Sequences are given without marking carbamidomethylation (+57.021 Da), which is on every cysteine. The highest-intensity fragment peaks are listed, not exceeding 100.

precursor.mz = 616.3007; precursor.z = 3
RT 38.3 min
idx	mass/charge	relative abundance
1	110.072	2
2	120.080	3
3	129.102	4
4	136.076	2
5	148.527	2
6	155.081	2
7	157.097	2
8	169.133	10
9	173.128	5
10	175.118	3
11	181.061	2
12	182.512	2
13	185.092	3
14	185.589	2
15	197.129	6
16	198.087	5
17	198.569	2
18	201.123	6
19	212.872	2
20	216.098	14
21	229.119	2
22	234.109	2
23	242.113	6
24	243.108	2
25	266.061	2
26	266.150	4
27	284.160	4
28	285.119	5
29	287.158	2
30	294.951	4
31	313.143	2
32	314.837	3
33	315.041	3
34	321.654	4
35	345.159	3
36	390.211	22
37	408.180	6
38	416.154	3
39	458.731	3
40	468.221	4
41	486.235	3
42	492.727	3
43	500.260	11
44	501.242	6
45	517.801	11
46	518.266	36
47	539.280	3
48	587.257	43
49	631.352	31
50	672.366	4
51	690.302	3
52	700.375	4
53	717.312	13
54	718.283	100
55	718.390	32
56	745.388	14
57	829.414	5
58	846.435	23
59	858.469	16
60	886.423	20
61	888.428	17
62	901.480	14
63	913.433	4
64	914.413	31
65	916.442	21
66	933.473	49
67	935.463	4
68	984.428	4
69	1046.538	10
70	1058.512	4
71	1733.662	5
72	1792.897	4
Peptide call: RWEN(deam)MPVSQSLQTNR
Conf.: very strong, 99%
Calculated mass: 1845.8792 Da; Precursor mass error: +0.6 ppm; Share of listed intensity explained: 57%; Protein: Vacuolar protein-sorting-associated protein 36 (VPS36, Q86VN1); Residues: 130-144
Annotation:
- 169.133: int. PV-CO
- 173.128: int. SL-CO
- 175.118: y1
- 197.129: int. PV
- 198.087: int. SQ-H2O
- 201.123: int. SL
- 216.098: int. SQ
- 266.150: int. PVS-H2O
- 284.160: int. PVS
- 390.211: y3
- 408.180: b6^2
- 458.731: y8-NH3^2
- 500.260: y4-H2O
- 501.242: y4-NH3
- 518.266: y4
- 587.257: b4
- 631.352: y5
- 700.375: y6-H2O
- 718.390: y6
- 829.414: y7-NH3
- 846.435: y7
- 886.423: a7
- 914.413: b7
- 916.442: y8-NH3
- 933.473: y8
- 984.428: b8-NH3

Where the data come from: The origin of the sample is Homo sapiens. The peptides result from digestion with trypsin. Fragmentation technique: HCD.